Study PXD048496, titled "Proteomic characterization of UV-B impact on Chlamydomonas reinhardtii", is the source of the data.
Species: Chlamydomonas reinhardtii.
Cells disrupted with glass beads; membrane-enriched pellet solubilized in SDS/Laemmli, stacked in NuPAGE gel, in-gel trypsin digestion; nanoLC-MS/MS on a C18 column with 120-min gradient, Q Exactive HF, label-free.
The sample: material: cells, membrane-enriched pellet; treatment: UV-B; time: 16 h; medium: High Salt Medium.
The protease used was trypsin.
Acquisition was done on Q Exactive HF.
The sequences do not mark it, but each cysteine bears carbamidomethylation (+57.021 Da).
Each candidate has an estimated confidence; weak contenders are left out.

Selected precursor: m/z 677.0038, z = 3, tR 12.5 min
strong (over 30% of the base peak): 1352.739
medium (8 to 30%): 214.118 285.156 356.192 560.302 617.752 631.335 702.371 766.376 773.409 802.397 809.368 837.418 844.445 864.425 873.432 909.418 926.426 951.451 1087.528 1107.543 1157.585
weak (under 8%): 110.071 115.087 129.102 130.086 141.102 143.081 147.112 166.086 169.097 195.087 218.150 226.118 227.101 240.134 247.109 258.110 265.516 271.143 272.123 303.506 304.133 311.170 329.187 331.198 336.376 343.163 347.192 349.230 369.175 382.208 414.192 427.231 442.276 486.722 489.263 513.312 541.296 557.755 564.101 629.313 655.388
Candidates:
1. AAAAAAADSNKENAAAAAAAEAK, probability 99%
Molecular formula: C82H137N27O33
Precursor error: +1.2 ppm
Explained intensity: 40%
Backbone bonds with an ion: 16 of 22
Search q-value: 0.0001
Protein: PHD-type domain-containing protein (CHLRE_08g380151v5, A0A2K3DHZ0)
Position in protein: 1906-1928
Organism: Chlamydomonas reinhardtii
Neutral mass: 2027.990 Da
Order taken from the database: D8-K11, E12-N13
What each peak is:
115.087  a2
129.102  y1-H2O
130.086  y1-NH3
143.081  b2
147.112  y1
214.118  b3
218.150  y2
258.110  internal-AAD
272.123  internal-AAE
285.156  b4
329.187  y3-H2O
343.163  internal-AAAE
347.192  y3
356.192  b5
427.231  b6
489.263  y5
560.302  y6
631.335  y7
702.371  y8
766.376  y16^2
773.409  y9
837.418  y18^2
844.445  y10
864.425  y19-NH3^2
1087.528  y12